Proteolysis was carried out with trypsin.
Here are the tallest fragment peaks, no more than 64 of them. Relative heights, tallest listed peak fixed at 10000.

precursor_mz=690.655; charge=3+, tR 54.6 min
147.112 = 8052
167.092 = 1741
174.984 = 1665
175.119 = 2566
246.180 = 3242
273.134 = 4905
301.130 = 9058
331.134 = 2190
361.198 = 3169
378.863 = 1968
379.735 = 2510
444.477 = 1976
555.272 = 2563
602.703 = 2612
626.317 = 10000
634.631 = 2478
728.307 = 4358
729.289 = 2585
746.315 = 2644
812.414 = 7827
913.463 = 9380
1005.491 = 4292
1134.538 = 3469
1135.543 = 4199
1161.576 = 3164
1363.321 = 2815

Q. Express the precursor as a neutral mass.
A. The calculation (m/z − 1.00728) × 3 returns 2068.943 Da.

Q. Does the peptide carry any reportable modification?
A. Yes, it carries carbamidomethylation on H14.

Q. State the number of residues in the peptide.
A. The peptide is 16 residues long.

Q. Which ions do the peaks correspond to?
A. y1 175.119; a2 273.134; b2 301.130; y2 361.198; y3 555.272; y4 626.317; b6-18 728.307; b6-17 729.289; b6 746.315; y6 812.414; y7 913.463; y9 1161.576

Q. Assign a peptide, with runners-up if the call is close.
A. HYTEQSYFTTSVAH[+57.0215]WR
Estimated confidence: probable